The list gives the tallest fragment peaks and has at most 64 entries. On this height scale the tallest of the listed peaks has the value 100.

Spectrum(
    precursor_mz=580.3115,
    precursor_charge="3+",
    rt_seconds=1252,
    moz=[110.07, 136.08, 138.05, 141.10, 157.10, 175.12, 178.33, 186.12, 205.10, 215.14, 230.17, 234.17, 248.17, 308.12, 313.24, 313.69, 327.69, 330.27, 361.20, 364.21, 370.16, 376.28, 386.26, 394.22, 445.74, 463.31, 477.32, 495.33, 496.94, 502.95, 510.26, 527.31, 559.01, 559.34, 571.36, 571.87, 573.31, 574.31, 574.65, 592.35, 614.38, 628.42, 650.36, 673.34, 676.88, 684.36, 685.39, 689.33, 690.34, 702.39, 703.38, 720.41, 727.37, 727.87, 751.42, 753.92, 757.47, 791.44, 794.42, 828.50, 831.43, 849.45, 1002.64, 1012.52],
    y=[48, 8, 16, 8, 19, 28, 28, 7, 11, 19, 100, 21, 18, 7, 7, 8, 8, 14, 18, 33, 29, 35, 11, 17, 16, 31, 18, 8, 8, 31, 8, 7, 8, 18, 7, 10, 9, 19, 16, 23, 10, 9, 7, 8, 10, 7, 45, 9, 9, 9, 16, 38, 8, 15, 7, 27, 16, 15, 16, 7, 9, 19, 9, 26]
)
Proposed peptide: TMHK(tmt)YEQESK(tmt)
Confidence: high, 99%
Modified residues: a TMT 6/10/11-plex tag on K4 and a TMT 6/10/11-plex tag on K10
Chemical formula: C70[13C]8H125N17[15N]2O23S
Intensity explained: 53%
Cleavages seen: 8 of 9
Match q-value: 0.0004
Source protein: HBS1-like protein (HBS1L, Q9Y450)
Protein positions: 291-300
Organism: Homo sapiens
Order not shown by the fragments: T1-M2
Matched peaks: 110.07 = immonium H, 136.08 = immonium Y, 205.10 = a2, 230.17 = tag ion, 364.21 = b4^2, 370.16 = b3, 376.28 = y1, 445.74 = b5^2, 463.31 = y2, 495.33 = internal HK(tmt), 502.95 = y8^3, 510.26 = b6^2, 574.31 = precursor-18^3, 592.35 = y3, 676.88 = y7-17^2, 685.39 = y7^2, 702.39 = y4-18, 703.38 = y4-17, 720.41 = y4, 753.92 = y8^2, 849.45 = y5, 1012.52 = y6

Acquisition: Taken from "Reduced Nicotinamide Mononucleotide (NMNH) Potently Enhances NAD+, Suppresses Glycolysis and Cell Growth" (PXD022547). The sample was prepared from Homo sapiens. The sample: material: cultured cells. Digestion of the proteins employed trypsin. Peptides were fragmented with HCD and the spectra were recorded on Orbitrap Fusion Lumos.